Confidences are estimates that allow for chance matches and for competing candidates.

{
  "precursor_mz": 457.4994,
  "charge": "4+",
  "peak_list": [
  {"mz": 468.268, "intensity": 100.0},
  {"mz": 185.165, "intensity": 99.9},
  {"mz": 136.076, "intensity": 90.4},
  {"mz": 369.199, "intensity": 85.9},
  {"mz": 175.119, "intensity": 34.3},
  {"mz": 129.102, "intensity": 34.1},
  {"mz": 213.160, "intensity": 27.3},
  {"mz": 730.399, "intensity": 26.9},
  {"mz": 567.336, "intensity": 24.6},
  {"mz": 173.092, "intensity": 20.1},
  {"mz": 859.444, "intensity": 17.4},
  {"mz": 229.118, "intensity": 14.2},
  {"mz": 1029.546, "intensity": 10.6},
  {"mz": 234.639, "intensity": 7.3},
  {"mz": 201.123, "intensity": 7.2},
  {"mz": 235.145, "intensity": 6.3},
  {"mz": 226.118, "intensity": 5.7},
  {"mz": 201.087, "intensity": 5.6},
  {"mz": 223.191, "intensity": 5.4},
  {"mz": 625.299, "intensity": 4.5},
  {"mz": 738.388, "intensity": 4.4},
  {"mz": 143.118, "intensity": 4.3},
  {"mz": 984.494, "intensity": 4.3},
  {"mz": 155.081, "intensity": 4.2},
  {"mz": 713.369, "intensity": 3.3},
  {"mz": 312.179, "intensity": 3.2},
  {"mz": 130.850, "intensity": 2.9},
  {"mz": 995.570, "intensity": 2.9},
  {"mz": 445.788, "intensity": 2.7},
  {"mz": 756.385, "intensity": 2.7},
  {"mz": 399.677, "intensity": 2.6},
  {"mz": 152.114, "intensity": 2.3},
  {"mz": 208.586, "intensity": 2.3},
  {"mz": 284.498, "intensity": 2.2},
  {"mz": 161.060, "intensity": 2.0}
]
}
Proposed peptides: {"LVEAADKAGIEYVVGHR": 0.99}
Cleavages seen: 9 of 16; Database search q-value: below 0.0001; Protein match: DNA primase DnaG (dnaG, A0A060HGP2); Protein positions: 421-437; Residues whose order the peaks leave open: L1-V2, E3-A8, G9-I10
Fragment ions: 468.27 [y4], 185.17 [a2], 136.08 [Imm-Y], 369.20 [y3], 175.12 [y1], 213.16 [b2], 730.40 [y6], 567.34 [y5], 173.09 [int. EA-CO], 859.44 [y7], 229.12 [int. VE], 1029.55 [y9], 234.64 [y4²⁺], 201.12 [int. VE-CO], 201.09 [int. EA], 713.37 [y6-NH3], 312.18 [y2]

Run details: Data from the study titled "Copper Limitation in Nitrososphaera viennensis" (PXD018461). The material is from Nitrososphaera viennensis EN76. Experimental condition: strain: EN76; material: cells; treatment: copper limitation (TETA chelator); time: 13 days; extract: TRIzol protein extract. The peptides come from proteins digested with trypsin. The measurements were made on Q Exactive Plus. Fragments with a clear isotope pattern were recalculated as singly charged ions.